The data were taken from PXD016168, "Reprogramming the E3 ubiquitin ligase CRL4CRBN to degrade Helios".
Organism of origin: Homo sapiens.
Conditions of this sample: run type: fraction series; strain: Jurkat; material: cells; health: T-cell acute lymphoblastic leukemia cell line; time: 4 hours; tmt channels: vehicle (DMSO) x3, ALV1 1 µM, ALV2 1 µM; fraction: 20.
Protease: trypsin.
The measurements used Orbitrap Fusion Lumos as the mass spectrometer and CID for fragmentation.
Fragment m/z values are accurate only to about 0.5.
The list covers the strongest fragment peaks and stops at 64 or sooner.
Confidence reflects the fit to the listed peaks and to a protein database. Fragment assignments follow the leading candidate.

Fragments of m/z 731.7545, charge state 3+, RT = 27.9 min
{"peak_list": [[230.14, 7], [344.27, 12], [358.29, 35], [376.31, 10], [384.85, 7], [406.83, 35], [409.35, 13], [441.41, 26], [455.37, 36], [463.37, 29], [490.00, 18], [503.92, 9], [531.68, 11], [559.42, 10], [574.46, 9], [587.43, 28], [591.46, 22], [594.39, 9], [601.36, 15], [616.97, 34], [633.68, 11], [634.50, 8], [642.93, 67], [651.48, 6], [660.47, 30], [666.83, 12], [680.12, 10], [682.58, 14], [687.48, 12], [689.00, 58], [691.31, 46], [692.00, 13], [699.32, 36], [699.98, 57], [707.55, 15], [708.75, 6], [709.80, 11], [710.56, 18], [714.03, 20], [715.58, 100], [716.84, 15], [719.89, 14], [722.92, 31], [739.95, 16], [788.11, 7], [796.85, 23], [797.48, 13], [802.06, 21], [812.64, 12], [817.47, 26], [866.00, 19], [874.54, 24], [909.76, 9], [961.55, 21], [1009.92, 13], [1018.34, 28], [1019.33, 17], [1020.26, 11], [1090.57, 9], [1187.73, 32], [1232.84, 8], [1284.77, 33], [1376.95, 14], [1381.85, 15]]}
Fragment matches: y1 +K[TMT6plex] = 376.31 | y2 +S = 463.37 | y3 +Q = 591.46 | y5 +PE = 817.47 | y5(2+) = 409.35 | y6 +G = 874.54 | y7 +S = 961.55 | y8 +E = 1090.57 | y9 +P = 1187.73 | y9(2+) = 594.39 | y10 +P = 1284.77 | y10(2+) = 642.93 | y11 +P = 1381.85 | y11(2+) = 691.31 | y12(2+) +P = 739.95 | b1 +[TMT6plex]-K[TMT6plex] = 587.43 | b2 +Q = 715.58 | b3 +P = 812.64 | b3(2+) = 406.83 | b4(2+) +P = 455.37 | b5(2+) +P = 503.92 | b7 +PE = 1232.84 | b7(2+) = 616.97 | b8(2+) +S = 660.47 | b9 +G = 1376.95 | b9(2+) = 689.00 | b11(2+) +PE = 802.06 | b12(2+) +Q = 866.00 | y3-17 = 574.46 | y11-18(2+) = 682.58 | b8-18(2+) = 651.48 | b9-18(2+) = 680.12 | a1 = 559.42 | a2 = 687.48 | y1-18 or b2(2+) = 358.29 | b13(2+) or b4 = 909.76
ID: [TMT6plex]-K[TMT6plex]QPPPPESGPEQSK[TMT6plex] (0.99)
Modifications: a TMT 6/10/11-plex tag on the N-terminus, a TMT 6/10/11-plex tag on K1 and a TMT 6/10/11-plex tag on K14
Intensity explained: 65%
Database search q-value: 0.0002
Organism: Homo sapiens
Precursor neutral mass: 2192.242 Da